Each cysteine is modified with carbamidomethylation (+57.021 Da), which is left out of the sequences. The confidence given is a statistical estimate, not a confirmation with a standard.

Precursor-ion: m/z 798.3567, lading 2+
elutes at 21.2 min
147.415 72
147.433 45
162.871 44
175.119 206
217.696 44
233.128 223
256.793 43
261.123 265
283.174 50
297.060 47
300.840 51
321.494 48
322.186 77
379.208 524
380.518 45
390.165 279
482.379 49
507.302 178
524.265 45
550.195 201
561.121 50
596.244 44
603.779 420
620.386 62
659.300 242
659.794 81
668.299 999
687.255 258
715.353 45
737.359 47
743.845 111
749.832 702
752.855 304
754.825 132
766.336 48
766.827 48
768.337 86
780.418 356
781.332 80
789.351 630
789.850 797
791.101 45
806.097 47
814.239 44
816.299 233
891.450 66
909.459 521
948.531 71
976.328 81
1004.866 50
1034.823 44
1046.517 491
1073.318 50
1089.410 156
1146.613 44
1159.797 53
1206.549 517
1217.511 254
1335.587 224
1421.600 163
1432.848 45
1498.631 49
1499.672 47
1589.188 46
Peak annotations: y1 +R at 175.119, y2 +F at 322.186, y3 +G at 379.208, y4 +K at 507.302, y5 +L at 620.386, y6 +C at 780.418, y7 +E at 909.459, y8 +H at 1046.517, y9 +C at 1206.549, y9++ at 603.779, y10 +E at 1335.587, y10++ at 668.299, y11++ +Y at 749.832, b2 +PY at 261.123, b3 +E at 390.165, b4 +C at 550.195, b5 +H at 687.255, b6 +E at 816.299, b7 +C at 976.328, b8 +L at 1089.410, b9 +K at 1217.511, b11 +GF at 1421.600, y7-H2O at 891.450, y10-H2O++ at 659.300, a2 at 233.128, precursor-H2O++ at 789.351, precursor-NH3++ at 789.850
Candidate: PYECHECLKGFR, probability 99%
PTMs: only the fixed ones
Chemical formula: C69H102N20O20S2
Calculated mass: 1594.7021 Da
Mass error: -2.0 ppm
Matched intensity: 80%
Bond coverage: 11 of 11

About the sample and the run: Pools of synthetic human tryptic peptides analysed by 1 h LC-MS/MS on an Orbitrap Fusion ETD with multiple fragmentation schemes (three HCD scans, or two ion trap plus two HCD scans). The sample: run type: standard. Which fragmentation method? HCD. No biological sample was used; the peptides were synthesised.